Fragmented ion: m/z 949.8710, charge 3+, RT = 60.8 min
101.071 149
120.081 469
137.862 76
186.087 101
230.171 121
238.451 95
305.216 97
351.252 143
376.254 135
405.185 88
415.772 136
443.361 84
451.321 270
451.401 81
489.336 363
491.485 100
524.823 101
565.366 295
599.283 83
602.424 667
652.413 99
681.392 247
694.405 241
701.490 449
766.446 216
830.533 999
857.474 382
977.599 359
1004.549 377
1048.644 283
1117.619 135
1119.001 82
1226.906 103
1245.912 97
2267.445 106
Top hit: [TMTpro]-AIIVEFAQQGLNAALFYENK[TMTpro]
How sure: 0.99
Modifications: a TMTpro tag on the N-terminus and a TMTpro tag on K20 | Calculated monoisotopic mass: 2846.5828 Da | Matched intensity: 74% | Cleavages seen: 13 of 19 | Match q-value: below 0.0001 | Protein match: Eukaryotic translation initiation factor 5B (Eif5b, Q05D44) | Location: 789-808 | Protein's organism: Mus musculus | Neutral mass: 2846.591 Da | Order not fixed by the main ion series: Q8-A14
Identified fragments:
- Q immonium, 101.07
- F immonium, 120.08
- internal QG, 186.09
- whole tag, 305.22
- b1, 376.25
- y1, 451.32
- b2, 489.34
- y2, 565.37
- b3, 602.42
- y3, 694.41
- b4, 701.49
- b5, 830.53
- y4, 857.47
- b6, 977.60
- y5, 1004.55
- b7, 1048.64
- y6, 1117.62

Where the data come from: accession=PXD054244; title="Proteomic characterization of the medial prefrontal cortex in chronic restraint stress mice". Organism of origin: Mus musculus. The sample: material: medial prefrontal cortex. Protein digestion was performed with trypsin. The mass spectrometer used for acquisition was Orbitrap Fusion Lumos.